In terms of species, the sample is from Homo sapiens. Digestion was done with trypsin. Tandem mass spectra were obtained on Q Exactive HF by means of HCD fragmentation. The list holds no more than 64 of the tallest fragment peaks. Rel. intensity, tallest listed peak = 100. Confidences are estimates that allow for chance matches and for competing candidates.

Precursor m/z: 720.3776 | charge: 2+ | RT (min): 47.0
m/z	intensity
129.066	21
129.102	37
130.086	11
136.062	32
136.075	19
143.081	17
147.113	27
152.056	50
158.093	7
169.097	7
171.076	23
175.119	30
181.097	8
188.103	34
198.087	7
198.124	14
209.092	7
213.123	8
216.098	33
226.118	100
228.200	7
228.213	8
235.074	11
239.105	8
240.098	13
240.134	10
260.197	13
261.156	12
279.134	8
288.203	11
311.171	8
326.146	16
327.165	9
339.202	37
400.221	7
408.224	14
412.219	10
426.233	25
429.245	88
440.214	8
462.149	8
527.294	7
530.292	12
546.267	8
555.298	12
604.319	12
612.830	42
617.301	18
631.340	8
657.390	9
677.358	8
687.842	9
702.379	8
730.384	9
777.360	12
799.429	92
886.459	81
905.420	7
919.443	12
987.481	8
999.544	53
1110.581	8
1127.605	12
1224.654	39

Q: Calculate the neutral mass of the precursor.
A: Subtract 1.00728 from the m/z and multiply the result by 2: 1438.741 Da.

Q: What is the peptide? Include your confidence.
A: NTPQLSPATTPANK (high, 99%)

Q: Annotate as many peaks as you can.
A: 129.102 y1-H2O, 130.086 y1-NH3, 147.113 y1, 169.097 int PA, 188.103 a2, 198.087 b2-H2O, 198.124 int PQ-CO, 216.098 b2, 226.118 int PQ, 261.156 y2, 327.165 int TPQ, 339.202 int PQL, 400.221 y8++, 412.219 y4-NH3, 426.233 int PQLS, 429.245 y4, 530.292 y5, 555.298 y11-H2O++, 604.319 y12-NH3++, 612.830 y12++, 631.340 y6, 702.379 y7, 799.429 y8, 886.459 y9, 999.544 y10, 1110.581 y11-NH3, 1127.605 y11, 1224.654 y12

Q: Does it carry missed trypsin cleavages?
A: There are none.

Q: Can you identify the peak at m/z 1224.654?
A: Assignment for m/z 1224.654: y12, i.e. the last 12 residues (PQLSPATTPANK), charge 1+.

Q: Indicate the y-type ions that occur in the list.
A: y1, y2, y4, y5, y6, y7, y8, y9, y10, y11 and y12.

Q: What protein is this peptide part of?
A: GTPase-activating protein and VPS9 domain-containing protein 1 (GAPVD1, Q14C86), residues 461 to 474.